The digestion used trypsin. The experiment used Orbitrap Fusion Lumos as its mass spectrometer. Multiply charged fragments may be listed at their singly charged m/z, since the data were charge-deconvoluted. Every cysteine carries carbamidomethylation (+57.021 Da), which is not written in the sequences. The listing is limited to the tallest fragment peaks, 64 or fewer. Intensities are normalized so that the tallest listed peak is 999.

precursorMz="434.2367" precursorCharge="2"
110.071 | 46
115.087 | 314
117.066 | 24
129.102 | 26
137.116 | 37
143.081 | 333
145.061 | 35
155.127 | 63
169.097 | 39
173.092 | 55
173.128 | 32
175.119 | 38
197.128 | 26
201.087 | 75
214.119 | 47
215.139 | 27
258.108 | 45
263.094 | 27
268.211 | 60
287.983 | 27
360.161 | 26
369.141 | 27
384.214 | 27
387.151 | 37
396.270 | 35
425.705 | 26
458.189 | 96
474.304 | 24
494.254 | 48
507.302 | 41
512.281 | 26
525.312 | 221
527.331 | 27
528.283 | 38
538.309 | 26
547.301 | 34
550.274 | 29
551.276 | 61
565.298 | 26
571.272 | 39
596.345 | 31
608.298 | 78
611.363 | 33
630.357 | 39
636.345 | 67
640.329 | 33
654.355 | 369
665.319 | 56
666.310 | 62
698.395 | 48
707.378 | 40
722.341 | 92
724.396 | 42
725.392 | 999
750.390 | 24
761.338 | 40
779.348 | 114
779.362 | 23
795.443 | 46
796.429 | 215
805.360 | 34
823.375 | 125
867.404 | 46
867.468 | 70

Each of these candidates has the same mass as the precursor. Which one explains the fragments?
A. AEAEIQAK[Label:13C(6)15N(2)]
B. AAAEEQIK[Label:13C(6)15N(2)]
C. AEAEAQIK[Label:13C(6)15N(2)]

B, namely AAAEEQIK[Label:13C(6)15N(2)]. b and y ions with a match: 4 for A, 9 for B and 6 for C.

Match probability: 0.99
Peak assignments:
y6	725.392
y5	654.355
b2	143.081
a2	115.087
y4	525.312
y7	796.429
internal AEEQ	458.189
internal AE	201.087
prec	867.468
y5-18	636.345
y1	155.127
y2	268.211
internal AE-28	173.092
b3	214.119
internal EQ	258.108
y4-18	507.302
y6-18	707.378
internal EEQ	387.151
y1-18	137.116
y3	396.270
internal EEQ-18	369.141